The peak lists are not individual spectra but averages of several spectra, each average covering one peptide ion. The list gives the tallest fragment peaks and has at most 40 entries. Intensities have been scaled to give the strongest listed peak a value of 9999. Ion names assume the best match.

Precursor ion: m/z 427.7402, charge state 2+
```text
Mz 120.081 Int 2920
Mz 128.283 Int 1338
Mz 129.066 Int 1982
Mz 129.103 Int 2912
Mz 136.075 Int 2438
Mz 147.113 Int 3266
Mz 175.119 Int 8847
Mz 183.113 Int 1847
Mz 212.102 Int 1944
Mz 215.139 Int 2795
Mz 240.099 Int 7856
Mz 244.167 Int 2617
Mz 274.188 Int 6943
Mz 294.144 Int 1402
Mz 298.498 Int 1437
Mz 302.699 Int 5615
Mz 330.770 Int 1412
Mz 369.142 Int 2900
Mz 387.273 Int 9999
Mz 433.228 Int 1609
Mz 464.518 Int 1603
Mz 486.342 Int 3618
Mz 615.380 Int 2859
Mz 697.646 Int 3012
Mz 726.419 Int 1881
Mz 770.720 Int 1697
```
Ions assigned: 175.119 [y1]; 212.102 [a2]; 240.099 [b2]; 274.188 [y2]; 369.142 [b3]; 387.273 [y3]; 486.342 [y4]; 615.380 [y5]; 726.419 [y6-NH3]
Sequence: E[Glu->pyro-Glu]QEVLVR (0.99)
Modifications: cyclisation to pyroglutamate on E1
Chemical formula: C37H63N11O12
Calculated monoisotopic mass: 853.4658 Da
Order not fixed by the main ion series: E1-Q2

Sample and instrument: Material from Escherichia coli was analysed. Spectra were acquired by HCD fragmentation.